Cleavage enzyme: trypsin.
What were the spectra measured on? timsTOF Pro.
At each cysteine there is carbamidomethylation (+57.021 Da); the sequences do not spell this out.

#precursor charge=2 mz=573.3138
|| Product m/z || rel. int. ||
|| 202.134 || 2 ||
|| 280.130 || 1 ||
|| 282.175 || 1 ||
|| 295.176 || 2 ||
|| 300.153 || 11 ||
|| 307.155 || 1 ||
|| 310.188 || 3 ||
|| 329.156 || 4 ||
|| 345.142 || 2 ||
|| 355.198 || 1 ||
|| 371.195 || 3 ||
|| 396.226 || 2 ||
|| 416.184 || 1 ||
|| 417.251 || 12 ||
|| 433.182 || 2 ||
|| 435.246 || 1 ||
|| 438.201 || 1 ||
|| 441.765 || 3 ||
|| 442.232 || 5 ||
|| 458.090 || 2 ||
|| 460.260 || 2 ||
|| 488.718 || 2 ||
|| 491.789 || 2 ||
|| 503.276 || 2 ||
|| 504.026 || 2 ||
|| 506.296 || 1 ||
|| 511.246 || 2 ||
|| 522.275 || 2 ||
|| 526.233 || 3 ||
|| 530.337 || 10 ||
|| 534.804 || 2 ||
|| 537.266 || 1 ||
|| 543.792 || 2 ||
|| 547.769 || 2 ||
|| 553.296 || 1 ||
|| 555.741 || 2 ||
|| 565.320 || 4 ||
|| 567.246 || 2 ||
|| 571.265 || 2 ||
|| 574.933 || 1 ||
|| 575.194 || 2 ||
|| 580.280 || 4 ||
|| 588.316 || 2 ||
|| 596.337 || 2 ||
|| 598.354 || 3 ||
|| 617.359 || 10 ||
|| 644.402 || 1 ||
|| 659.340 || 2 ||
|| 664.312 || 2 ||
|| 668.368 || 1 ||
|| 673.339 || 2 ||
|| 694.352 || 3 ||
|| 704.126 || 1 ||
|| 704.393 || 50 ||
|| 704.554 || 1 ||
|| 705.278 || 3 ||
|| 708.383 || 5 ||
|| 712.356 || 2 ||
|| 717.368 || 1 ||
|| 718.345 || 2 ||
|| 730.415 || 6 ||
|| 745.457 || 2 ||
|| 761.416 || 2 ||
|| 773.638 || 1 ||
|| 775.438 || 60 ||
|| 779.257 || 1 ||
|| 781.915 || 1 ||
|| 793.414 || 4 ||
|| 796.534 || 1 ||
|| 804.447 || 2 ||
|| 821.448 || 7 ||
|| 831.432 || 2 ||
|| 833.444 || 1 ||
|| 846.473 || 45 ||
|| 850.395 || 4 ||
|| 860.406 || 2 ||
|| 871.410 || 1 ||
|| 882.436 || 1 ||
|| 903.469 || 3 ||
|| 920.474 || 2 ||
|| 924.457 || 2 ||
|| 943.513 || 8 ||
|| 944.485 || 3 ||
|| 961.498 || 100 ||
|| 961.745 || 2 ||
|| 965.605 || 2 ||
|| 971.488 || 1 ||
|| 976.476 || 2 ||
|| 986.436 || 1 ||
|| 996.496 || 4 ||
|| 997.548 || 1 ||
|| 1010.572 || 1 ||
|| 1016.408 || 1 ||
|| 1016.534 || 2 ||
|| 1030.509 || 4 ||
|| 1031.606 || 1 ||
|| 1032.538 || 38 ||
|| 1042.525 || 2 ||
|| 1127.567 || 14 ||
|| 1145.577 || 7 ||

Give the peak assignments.
417.251  y3 +LER
530.337  y4 +I
617.359  y5 +S
704.393  y6 +S
775.438  y7 +A
846.473  y8 +A
961.498  y9 +D
1032.538  y10 +A
300.153  b3 +LAD
371.195  b4 +A
442.232  b5 +A
971.488  b10
944.485  y9-NH3
511.246  b6-H2O
943.513  a10
345.142  int. DAAS

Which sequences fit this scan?
* LADAASSILER (prob. 99%)

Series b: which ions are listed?
b3, b4, b5 and b10.